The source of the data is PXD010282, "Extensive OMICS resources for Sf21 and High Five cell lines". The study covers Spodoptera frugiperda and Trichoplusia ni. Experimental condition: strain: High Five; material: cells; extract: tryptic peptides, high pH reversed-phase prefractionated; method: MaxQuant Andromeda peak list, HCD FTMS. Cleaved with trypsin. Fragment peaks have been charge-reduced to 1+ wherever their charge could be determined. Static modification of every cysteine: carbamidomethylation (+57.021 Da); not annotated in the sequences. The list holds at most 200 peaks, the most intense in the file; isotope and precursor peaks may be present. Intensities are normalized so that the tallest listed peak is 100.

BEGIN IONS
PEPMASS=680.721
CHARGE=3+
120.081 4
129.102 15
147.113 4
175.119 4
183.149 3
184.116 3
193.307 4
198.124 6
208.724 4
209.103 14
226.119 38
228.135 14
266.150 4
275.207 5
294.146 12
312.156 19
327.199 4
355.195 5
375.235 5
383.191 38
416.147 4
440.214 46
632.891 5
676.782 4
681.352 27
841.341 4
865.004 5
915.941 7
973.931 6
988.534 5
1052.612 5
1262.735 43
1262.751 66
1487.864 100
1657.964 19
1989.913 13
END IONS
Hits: {"(pyro)-QTVAGLPQPIHEGIDILKK": "strong, 90%"}
Modifications: cyclisation to pyroglutamate on the N-terminus; Chemical formula: C93H154N24O27; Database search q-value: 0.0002; Measured neutral mass: 2039.141 Da; Residues the ladder does not order: Q1-V3, P7-Q8, P9-I10, H11-L17
Annotated peaks:
y1 147.113
y2 275.207
y9 1052.612
y11 1262.751
y13 1487.864
y15 1657.964
y16²⁺ 865.004
b3 312.156
b4 383.191
b5 440.214
b10 988.534
y1-H2O 129.102
b3-H2O 294.146
a4 355.195
int(PQ-CO) 198.124
int(PQ) 226.119
int(VAG) 228.135